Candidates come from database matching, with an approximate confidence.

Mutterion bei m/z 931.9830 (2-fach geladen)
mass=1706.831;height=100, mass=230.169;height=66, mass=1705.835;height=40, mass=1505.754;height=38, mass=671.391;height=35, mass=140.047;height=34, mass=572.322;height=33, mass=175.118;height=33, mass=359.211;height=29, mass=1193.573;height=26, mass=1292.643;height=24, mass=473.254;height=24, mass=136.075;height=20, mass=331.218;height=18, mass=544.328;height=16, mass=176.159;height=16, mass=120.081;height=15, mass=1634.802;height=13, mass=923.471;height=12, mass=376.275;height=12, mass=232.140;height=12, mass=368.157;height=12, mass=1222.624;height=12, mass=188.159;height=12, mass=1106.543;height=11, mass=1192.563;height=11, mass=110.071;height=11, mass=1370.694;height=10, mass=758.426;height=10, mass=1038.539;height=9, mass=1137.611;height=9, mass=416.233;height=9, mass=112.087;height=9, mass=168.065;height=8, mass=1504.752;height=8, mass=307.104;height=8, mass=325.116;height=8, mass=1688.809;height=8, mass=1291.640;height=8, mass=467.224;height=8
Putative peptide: [+229.1629]-EGGVVSGN[-17.0265]GPVGFYVGR
Chance of being right: 65%
Neutral mass: 1861.951 Da
Ions assigned:
y_1 +R: 175.118
y_2 +G: 232.140
y_12: 1192.563
y_13 +V: 1291.640
y_16 +GGV: 1504.752
b_1 +[+229.1629]-E: 359.211
b_2 +G: 416.233
b_3 +G: 473.254
b_4 +V: 572.322
b_5 +V: 671.391
b_6 +S: 758.426
b_12: 1222.624
a_1: 331.218
a_4: 544.328
precursor-NH3(2+): 923.471
int GFY: 368.157
int VGFY: 467.224
imm(R-NH3): 112.087
imm(F): 120.081
imm(Y): 136.075
tag ion: 230.169

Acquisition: Species: Nematostella vectensis. Experimental condition: material: decellularized mesoglea (extracellular matrix). Protease for the digest: trypsin. The instrument used was Q Exactive.